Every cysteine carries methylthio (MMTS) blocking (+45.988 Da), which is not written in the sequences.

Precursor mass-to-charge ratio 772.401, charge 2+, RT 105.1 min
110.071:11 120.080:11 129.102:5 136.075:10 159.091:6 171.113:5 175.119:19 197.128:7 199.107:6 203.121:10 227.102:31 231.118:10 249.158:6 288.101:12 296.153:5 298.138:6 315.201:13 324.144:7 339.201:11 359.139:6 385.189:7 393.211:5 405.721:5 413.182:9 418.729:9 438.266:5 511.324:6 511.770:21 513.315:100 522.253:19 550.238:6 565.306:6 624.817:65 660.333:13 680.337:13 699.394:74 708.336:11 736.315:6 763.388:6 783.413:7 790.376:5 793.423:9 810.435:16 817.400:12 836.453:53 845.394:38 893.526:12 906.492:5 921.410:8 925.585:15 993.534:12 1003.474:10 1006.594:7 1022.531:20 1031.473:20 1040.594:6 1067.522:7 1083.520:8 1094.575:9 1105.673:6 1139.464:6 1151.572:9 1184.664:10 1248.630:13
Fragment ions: 175.12 = y1 | 513.32 = y4 | 699.39 = y5 | 836.45 = y6 | 418.73 = y6++ | 1022.53 = y7 | 511.77 = y7++ | 1151.57 = y8 | 1248.63 = y9 | 624.82 = y9++ | 660.33 = y10++ | 393.21 = b4 | 522.25 = b5 | 708.34 = b6 | 845.39 = b7 | 1031.47 = b8 | 197.13 = a2 | 680.34 = a6 | 817.40 = a7 | 1003.47 = a8 | 763.39 = parent-H2O++ | 199.11 = PE-CO internal | 227.10 = PE internal | 296.15 = WH-CO internal | 298.14 = APE internal | 324.14 = WH internal | 339.20 = PQL internal | 413.18 = PEW internal | 550.24 = PEWH internal | 736.32 = PEWHW internal | 110.07 = H immonium | 159.09 = W immonium
First choice: [-17.0265]-QIAPEWHWPQLR
Estimated confidence: 0.99
Mods: cyclisation to pyroglutamate on the N-terminus; Calculated monoisotopic mass: 1542.7732 Da; Bond coverage: 8 of 11; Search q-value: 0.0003; From protein: Diphosphomevalonate decarboxylase (Mvd, Q62967); Organism: Rattus norvegicus; Precursor neutral mass: 1542.787 Da

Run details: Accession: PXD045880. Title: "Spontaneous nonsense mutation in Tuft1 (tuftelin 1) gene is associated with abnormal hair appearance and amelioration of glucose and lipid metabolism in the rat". The sample was obtained from Rattus norvegicus. Liver powder solubilised in 1% SDS, reduced with TCEP, alkylated with MMTS, SP4 cleanup, Lys-C/trypsin digestion, C18 desalting; 50 cm C18 nanoLC, 120 min gradient, Orbitrap Exploris 480 DDA with FAIMS (-40/-60 V). Experimental condition: strain: BXH6 recombinant inbred; material: liver; genotype: Tuft1 nonsense mutant. Peptides were produced with trypsin as the protease. Spectra were acquired by HCD fragmentation; the instrument was Orbitrap Exploris 480.